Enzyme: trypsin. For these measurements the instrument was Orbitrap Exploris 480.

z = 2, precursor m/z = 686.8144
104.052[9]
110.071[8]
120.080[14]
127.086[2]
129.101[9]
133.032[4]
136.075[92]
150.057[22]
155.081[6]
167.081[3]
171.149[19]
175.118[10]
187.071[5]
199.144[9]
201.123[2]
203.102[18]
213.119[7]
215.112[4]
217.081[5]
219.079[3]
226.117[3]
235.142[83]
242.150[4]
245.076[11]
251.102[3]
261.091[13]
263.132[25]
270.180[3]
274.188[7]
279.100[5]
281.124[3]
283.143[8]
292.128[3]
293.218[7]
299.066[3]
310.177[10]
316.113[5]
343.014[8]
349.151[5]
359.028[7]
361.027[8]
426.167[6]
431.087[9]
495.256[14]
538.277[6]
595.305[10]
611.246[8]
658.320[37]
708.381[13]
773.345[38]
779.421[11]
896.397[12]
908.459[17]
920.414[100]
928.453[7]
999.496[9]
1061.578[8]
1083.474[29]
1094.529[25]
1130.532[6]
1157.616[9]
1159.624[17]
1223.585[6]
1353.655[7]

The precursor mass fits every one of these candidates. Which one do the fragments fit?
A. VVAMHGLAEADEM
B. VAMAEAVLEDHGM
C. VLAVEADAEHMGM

Choice A (VVAMHGLAEADEM).

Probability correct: 0.99
Fragment matches:
imm M 104.05
imm H 110.07
y1 150.06
a2 171.15
b2 199.14
GLA internal 242.15
y2-H2O 261.09
b3 270.18
y2 279.10
EAD internal 316.11
b5 538.28
b6 595.31
b7 708.38
b8 779.42
b9 908.46
b11 1094.53
b12 1223.59